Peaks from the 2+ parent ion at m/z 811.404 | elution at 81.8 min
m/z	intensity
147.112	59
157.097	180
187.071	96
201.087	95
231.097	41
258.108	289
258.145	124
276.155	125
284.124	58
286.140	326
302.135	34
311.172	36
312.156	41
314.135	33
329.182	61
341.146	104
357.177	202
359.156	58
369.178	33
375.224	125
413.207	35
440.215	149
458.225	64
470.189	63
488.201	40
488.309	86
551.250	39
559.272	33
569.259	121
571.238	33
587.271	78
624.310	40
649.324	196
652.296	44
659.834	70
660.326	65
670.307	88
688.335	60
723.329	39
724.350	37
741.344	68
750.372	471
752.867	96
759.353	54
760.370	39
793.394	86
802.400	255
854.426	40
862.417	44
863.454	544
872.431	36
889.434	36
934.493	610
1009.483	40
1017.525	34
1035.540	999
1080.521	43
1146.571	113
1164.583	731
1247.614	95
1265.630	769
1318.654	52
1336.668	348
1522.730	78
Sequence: VGEATETALTC(cm)LVEK
ID confidence: 0.99
Molecular formula: C68H116N16O27S
Theoretical neutral mass: 1620.7917 Da
Share of listed intensity explained: 90%
Cleavages seen: 14 of 14
Precursor neutral mass: 1620.793 Da
Ion assignments:
  147.112 y1 +K
  276.155 y2 +E
  375.224 y3 +V
  488.309 y4 +L
  649.324 y5 +C(cm)
  750.372 y6 +T
  863.454 y7 +L
  934.493 y8 +A
  1035.540 y9 +T
  1164.583 y10 +E
  1265.630 y11 +T
  1336.668 y12 +A
  1522.730 y14 +GE
  157.097 b2 +VG
  286.140 b3 +E
  357.177 b4 +A
  458.225 b5 +T
  587.271 b6 +E
  759.353 b8 +TA
  872.431 b9 +L
  1017.525 y9-H2O
  1146.571 y10-H2O
  1247.614 y11-H2O
  624.310 y11-H2O 2+
  1318.654 y12-H2O
  659.834 y12-H2O 2+
  660.326 y12-NH3 2+
  724.350 y13-H2O 2+
  752.867 y14-H2O 2+
  440.215 b5-H2O
  569.259 b6-H2O
  670.307 b7-H2O
  741.344 b8-H2O
  854.426 b9-H2O
  258.145 a3
  329.182 a4
  559.272 a6
  802.400 prec-H2O 2+
  187.071 internal GE
  201.087 internal EA
  231.097 internal TE
  258.108 internal GEA
  284.124 internal EAT-H2O
  302.135 internal EAT
  359.156 internal GEAT

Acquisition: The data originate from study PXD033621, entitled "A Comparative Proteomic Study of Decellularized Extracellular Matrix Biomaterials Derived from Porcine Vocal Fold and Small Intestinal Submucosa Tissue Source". Biological source: Sus scrofa. Experimental condition: material: vocal fold; treatment: decellularized. The protein sample was treated with trypsin for digestion. Spectrometer: Orbitrap Fusion.